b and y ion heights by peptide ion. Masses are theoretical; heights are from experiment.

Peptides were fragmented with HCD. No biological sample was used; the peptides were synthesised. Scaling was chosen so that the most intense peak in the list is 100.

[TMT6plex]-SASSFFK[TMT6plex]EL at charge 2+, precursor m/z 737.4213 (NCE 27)
671.874; 100 = b8²⁺
607.353; 51 = b7²⁺
388.239; 18 = b2
317.202; 16 = b1
765.471; 16 = y4
1086.603; 13 = y7
1157.640; 12 = y8
562.303; 11 = b4
475.271; 9 = b3
999.571; 9 = y6
618.402; 8 = y3
856.440; 8 = b6
912.539; 6 = y5

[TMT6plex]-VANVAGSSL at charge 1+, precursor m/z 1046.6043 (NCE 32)
514.319; 100 = b3
613.387; 83 = b4
684.424; 62 = b5
329.239; 47 = b1
400.276; 38 = b2
741.446; 31 = b6
828.478; 29 = b7
915.510; 15 = b8
434.225; 3 = y5
219.134; 1 = y2
306.166; 1 = y3
533.293; 1 = y6
718.373; 1 = y8

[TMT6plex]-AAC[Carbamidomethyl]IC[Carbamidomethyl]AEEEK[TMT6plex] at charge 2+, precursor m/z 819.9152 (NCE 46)
301.207; 100 = b1
532.275; 93 = b3
372.244; 73 = b2
376.276; 33 = y1
805.390; 20 = b5
645.359; 19 = b4
505.318; 15 = y2
634.361; 10 = y3
876.427; 7 = b6
1005.469; 6 = b7
763.404; 5 = y4
834.441; 5 = y5
994.471; 4 = y6
1134.512; 2 = b8
1107.555; 1 = y7

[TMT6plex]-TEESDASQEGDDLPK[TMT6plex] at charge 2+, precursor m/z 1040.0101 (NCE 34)
473.328; 100 = y2
586.413; 57 = y3
791.362; 39 = b5
1493.608; 25 = b12
701.440; 20 = y4
376.276; 19 = y1
589.303; 16 = b3
460.260; 13 = b2
862.399; 12 = b6
873.488; 11 = y6
1288.658; 11 = y10
1378.581; 10 = b11
331.218; 9 = b1
1206.532; 9 = b9
949.431; 8 = b7
1077.490; 7 = b8
1606.692; 7 = b13
676.335; 6 = b4
1002.531; 5 = y7
1217.621; 4 = y9
1490.717; 3 = y12
816.466; 2 = y5
1130.589; 2 = y8
1263.554; 2 = b10
1403.685; 2 = y11

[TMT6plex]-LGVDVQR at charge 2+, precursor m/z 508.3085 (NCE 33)
614.371; 100 = b4
402.246; 83 = y3
175.119; 39 = y1
713.440; 21 = b5
673.363; 18 = y6
841.498; 14 = b6
343.254; 13 = b1
499.344; 7 = b3
400.276; 6 = b2
303.178; 3 = y2
517.273; 3 = y4
616.341; 1 = y5

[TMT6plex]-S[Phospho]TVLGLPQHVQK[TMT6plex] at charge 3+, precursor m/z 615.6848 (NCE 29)
483.290; 100 = y6²⁺
504.334; 89 = y2
603.403; 75 = y3
370.734; 56 = y4²⁺
621.826; 42 = b9²⁺
880.474; 42 = b6
376.276; 29 = y1
740.462; 25 = y4
671.360; 22 = b10²⁺
767.390; 22 = b5
1105.586; 14 = b8
710.369; 12 = b4
568.343; 10 = y8²⁺
597.285; 9 = b3
397.169; 8 = b1
965.573; 8 = y6
539.832; 6 = y7²⁺
868.520; 6 = y5
624.885; 5 = y9²⁺
724.943; 5 = y11²⁺
735.389; 4 = b11²⁺
434.764; 2 = y5²⁺
498.216; 2 = b2
302.205; 1 = y3²⁺

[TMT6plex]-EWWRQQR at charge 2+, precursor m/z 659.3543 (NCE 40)
359.213; 100 = b1
175.119; 78 = y1
545.292; 41 = b2
431.236; 21 = y3
480.252; 21 = y6²⁺
731.371; 17 = b3
444.240; 16 = b4²⁺
303.178; 14 = y2
572.298; 12 = b6²⁺
887.473; 6 = b4
959.496; 5 = y6
508.269; 4 = b5²⁺
587.337; 3 = y4
1015.531; 3 = b5
387.212; 2 = y5²⁺
773.417; 2 = y5

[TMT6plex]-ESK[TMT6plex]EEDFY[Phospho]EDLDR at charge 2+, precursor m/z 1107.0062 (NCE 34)
175.119; 100 = y1
403.230; 90 = y3
1176.615; 51 = b6
1037.398; 48 = y7
1019.950; 25 = b12²⁺
927.903; 24 = y12²⁺
932.545; 23 = b4
518.257; 22 = y4
1061.588; 17 = b5
359.213; 16 = b1
905.895; 14 = b10²⁺
588.811; 11 = b6²⁺
1152.425; 10 = y8
290.146; 9 = y2
803.503; 9 = b3
446.245; 6 = b2
1810.782; 6 = b10
647.299; 5 = y5
662.345; 5 = b7²⁺
890.329; 5 = y6
783.860; 4 = b8²⁺
884.387; 4 = y11²⁺
848.381; 3 = b9²⁺

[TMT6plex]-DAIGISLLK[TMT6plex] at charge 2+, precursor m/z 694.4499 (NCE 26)
529.318; 100 = b3
859.581; 92 = y6
689.476; 79 = y4
376.276; 75 = y1
699.424; 60 = b5
345.197; 57 = b1
416.234; 55 = b2
489.360; 41 = y2
586.340; 33 = b4
1043.703; 31 = y8
1012.624; 30 = b8
972.665; 26 = y7
602.444; 22 = y3
899.540; 22 = b7
786.456; 21 = b6
802.560; 18 = y5

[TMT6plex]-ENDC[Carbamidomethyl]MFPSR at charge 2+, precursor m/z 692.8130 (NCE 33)
797.343; 100 = y6
1026.422; 95 = b6
588.283; 88 = b3
879.354; 58 = b5
175.119; 54 = y1
359.213; 54 = b1
748.313; 33 = b4
506.272; 17 = y4
1210.507; 11 = b8
473.256; 8 = b2
912.370; 7 = y7